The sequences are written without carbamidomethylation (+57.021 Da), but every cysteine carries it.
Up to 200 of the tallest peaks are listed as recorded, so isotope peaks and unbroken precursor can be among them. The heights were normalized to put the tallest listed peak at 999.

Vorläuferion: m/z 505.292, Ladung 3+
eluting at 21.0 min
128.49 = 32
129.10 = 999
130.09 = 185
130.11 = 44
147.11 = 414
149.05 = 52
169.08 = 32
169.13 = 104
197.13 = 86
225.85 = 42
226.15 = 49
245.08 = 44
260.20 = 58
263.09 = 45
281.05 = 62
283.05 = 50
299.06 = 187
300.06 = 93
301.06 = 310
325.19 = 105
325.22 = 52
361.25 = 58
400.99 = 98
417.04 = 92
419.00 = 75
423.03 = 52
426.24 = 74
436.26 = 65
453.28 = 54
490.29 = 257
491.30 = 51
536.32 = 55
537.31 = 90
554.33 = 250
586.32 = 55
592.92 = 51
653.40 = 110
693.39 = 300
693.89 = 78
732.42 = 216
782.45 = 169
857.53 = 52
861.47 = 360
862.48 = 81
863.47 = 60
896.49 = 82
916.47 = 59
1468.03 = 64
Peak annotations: y1-H2O+ (129.10), y1+ (147.11), y7+ (861.47), y12++ (693.39), y4+ (490.29), b5+ (554.33), y6+ (732.42), y1-NH3+ (130.09), b7+ (782.45), b6+ (653.40), int(PVQ) (325.19), int(PV-CO) (169.13), b5-NH3+ (537.31), int(PV) (197.13), b8+ (896.49), y7+ isotope (862.48), y12++ isotope (693.89), int(PVQT) (426.24), b4-NH3+ (436.26), y3+ (361.25), y2+ (260.20), b5-H2O+ (536.32), y10-H2O++ (586.32), b4+ (453.28), b3+ (325.22), y4+ isotope (491.30), b2+ (226.15), y1-H2O+ isotope (130.11)
Proposed sequence: KPVQTVENKETLK, confident
PTMs: none
Chemical formula: C66H116N18O22
Intensity explained: 74%
Protein: Carboxypeptidase D (CPD, O75976)
Location: 1108-1120
Neutral mass: 1512.854 Da

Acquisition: The analysed material came from Homo sapiens. Fragmentation: HCD.